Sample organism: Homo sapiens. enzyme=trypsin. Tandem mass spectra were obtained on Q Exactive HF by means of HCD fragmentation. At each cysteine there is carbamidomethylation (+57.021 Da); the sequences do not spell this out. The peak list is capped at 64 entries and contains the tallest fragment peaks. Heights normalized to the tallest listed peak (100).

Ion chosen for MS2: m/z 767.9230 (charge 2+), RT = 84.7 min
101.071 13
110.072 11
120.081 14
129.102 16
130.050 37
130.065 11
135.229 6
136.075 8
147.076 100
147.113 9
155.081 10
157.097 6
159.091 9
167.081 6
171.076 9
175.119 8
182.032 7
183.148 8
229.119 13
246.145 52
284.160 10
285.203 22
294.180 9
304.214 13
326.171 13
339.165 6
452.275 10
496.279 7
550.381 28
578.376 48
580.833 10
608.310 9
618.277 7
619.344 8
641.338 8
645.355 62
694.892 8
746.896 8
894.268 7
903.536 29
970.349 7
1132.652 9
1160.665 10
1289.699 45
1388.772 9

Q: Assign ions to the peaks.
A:
ion	m/z
y(1) +Q	147.076
y(2) +V	246.145
b(2) +RK	285.203
b(5) +PPV	578.376
b(8) +PLD	903.536
b(8)²⁺	452.275
b(10) +WA	1160.665
b(10)²⁺	580.833
b(11) +E	1289.699
b(11)²⁺	645.355
b(12) +V	1388.772
b(12)²⁺	694.892
y(1)-NH3	130.050
y(2)-NH3	229.119
a(5)	550.381
internal-PPV	294.180
internal-PLD	326.171
internal-PPVPLD	619.344
Q immonium	101.071
W immonium	159.091

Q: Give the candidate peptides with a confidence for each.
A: RKPPVPLDWAEVQ (prob. 0.99)

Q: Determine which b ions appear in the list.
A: b2, b5, b8, b10, b11 and b12.

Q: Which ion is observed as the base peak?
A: m/z 147.076, ion y(1), the last residue (Q), charge 1+.